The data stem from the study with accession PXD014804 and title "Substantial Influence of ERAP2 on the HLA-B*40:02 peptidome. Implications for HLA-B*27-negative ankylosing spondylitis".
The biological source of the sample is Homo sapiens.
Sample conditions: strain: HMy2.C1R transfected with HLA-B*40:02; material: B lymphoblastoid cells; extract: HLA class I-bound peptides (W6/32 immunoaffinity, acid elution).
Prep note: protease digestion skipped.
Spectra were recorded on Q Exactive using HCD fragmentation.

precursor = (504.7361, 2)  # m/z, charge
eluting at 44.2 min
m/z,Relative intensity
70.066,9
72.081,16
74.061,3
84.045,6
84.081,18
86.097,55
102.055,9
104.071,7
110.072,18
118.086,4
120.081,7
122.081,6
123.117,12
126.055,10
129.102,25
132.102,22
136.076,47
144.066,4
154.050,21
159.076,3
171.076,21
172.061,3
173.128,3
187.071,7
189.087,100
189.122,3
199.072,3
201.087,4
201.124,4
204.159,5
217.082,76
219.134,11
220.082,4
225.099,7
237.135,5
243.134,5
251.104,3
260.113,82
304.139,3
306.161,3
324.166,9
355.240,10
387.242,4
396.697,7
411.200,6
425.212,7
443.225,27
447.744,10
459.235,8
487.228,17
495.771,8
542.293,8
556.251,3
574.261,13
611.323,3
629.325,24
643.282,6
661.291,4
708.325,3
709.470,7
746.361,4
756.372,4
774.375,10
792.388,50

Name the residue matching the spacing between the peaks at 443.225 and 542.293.
Here the gap is 99.068, a match for valine (V) with its residue mass of 99.068.

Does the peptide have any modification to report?
No, nothing to report.

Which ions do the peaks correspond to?
132.102 = y1+ +L, 219.134 = y2+ +S, 443.225 = y4+ +HS, 542.293 = y5+ +V, 629.325 = y6+ +S, 792.388 = y7+ +Y, 396.697 = y7++, 217.082 = b2+ +SE, 201.124 = y2-H2O+, 425.212 = y4-H2O+, 774.375 = y7-H2O+, 199.072 = b2-H2O+, 189.087 = a2+, 225.099 = int. HS, 237.135 = int. VH, 251.104 = int. YS, 324.166 = int. SVH, 411.200 = int. SVHS, 487.228 = int. YSVH, 72.081 = Imm-V, 84.045 = Imm-E-H2O, 86.097 = Imm-L/I, 102.055 = Imm-E, 110.072 = Imm-H, 136.076 = Imm-Y

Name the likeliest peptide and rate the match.
1) SEYSVHSSL | 99%

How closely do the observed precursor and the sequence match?
Calculated m/z 504.7353 implies an error of +1.6 ppm.

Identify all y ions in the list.
y1, y2, y4, y5, y6 and y7.

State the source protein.
Mitotic checkpoint serine/threonine-protein kinase BUB1 (BUB1, O43683), residues 217 to 225.

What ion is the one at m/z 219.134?
Identity of m/z 219.134: y2+ - the last 2 residues (SL), charge 1+.